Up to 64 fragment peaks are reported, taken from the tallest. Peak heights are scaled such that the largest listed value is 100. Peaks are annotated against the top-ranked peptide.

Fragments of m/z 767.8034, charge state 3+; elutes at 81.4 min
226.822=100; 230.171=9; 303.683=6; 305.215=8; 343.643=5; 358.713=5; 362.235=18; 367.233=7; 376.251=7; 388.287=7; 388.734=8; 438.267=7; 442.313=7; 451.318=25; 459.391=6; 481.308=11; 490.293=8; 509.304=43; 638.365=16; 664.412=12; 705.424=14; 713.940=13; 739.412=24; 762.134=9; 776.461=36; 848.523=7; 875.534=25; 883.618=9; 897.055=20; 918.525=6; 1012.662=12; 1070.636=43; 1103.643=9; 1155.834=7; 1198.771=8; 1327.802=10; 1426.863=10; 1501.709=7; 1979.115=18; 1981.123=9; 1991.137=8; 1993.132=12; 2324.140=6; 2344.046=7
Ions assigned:
ion	m/z
y1 +K(+304.21)	451.318
y2 +K(+304.21)	883.618
y2++	442.313
y3 +E	1012.662
y5 +SV	1198.771
y6 +E	1327.802
y6++	664.412
y7 +V	1426.863
y7++	713.940
y10++ +VAV	848.523
y11++ +P	897.055
b1 +(+304.21)-G	362.235
b2 +F	509.304
b4 +PV	705.424
b5 +A	776.461
b6 +V	875.534
b8 +VE	1103.643
a2	481.308
prec-NH3+++	762.134
internal PVAV	367.233
whole tag	305.215
Leading candidate: (+304.21)-GFPVAVVESVEK(+304.21)K(+304.21), 0.99
Modifications: a TMTpro tag on the N-terminus, a TMTpro tag on K12 and a TMTpro tag on K13 | Elemental formula: C88[13C]21H180N18[15N]6O28 | Mass error: -1.8 ppm | Share of listed intensity explained: 49% | Observed mass: 2300.388 Da | Order not shown by the fragments: S9-V10

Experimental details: The specimen is from Bdellovibrio bacteriovorus HD100. Sample details: strain: HD100 and K-12 MG1655; material: cell pellet; genotype: wild type; medium: Ca/HEPES buffer. The digesting enzyme was trypsin. Instrument = Orbitrap Fusion Lumos.